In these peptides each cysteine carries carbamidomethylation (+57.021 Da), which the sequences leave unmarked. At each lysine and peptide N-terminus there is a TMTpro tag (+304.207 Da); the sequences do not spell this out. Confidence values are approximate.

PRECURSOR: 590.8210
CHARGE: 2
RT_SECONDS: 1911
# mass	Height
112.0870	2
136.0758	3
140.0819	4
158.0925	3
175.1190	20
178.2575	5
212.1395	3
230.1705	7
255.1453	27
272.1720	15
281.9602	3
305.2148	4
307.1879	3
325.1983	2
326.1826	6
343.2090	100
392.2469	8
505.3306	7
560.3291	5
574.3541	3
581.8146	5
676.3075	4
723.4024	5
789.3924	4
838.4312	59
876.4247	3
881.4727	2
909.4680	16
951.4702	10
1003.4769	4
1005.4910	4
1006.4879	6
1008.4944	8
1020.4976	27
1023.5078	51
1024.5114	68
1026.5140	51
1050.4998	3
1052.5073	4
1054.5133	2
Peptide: SLSMDAPR (confident, 99%)
Mods: only the fixed ones
Formula: C43[13C]7H86N12[15N]2O16S
Mass error: +2.7 ppm
Matched intensity: 52%
Cleavages seen: 6 of 7
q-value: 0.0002
From protein: Gamma-sarcoglycan (Sgcg, P82348)
Protein positions: 200-207
Observed mass: 1179.627 Da
Peaks accounted for:
mz,ion
112.09,imm R-NH3
158.09,y1-NH3
175.12,y1
255.15,y2-NH3
272.17,y2
305.21,cleaved tag
325.20,y3-H2O
326.18,y3-NH3
343.21,y3
392.25,b1
505.33,b2
574.35,b3-H2O
581.81,parent-H2O^2+
676.31,y6
723.40,b4
789.39,y7
838.43,b5
881.47,a6
909.47,b6

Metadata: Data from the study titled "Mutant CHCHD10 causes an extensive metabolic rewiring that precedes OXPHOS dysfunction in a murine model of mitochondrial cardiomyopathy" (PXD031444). The material is from Mus musculus. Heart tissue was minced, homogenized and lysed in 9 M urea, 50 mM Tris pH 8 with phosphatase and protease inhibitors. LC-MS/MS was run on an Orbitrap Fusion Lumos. The sample: material: heart. Peptides were produced with trypsin as the protease. Which instrument and fragmentation? Orbitrap Fusion Lumos and HCD.